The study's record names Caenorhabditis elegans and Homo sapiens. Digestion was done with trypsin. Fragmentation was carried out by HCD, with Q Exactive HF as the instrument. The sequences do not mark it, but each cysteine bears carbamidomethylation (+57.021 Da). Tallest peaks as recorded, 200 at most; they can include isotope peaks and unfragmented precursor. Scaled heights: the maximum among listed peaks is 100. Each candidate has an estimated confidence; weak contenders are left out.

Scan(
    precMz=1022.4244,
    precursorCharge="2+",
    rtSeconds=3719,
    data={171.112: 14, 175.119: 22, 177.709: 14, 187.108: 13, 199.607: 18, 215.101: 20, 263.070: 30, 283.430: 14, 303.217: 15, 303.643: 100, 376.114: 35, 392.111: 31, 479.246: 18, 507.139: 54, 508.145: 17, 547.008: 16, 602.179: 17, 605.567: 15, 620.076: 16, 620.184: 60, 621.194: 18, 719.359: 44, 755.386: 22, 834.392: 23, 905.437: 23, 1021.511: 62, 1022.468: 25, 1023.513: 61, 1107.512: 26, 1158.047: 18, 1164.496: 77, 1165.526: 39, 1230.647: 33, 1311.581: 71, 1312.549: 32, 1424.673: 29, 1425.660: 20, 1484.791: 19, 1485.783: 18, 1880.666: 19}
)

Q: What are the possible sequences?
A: (ac)-ADM(ox)EDLFGSDADSEAERK [0.99]

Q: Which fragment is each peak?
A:
1164.496 y11
1311.581 y12
620.184 b5
507.139 internal-DM(ox)ED
719.359 y6
376.114 b3
392.111 internal-DM(ox)E
263.070 internal-DM(ox)
1424.673 y13
1107.512 y10
834.392 y7
905.437 y8
508.145 internal-DM(ox)ED isotope
602.179 b5-H2O
303.217 y2

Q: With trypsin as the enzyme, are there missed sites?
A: 1 missed: after R17.

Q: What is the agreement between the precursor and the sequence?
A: A theoretical m/z of 1022.4260 puts the error at -1.6 ppm.

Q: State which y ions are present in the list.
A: y2, y6, y7, y8, y10, y11, y12 and y13.

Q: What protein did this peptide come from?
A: RNA polymerase-associated protein LEO1 (LEO1, Q8WVC0, Homo sapiens), residues 2 to 19.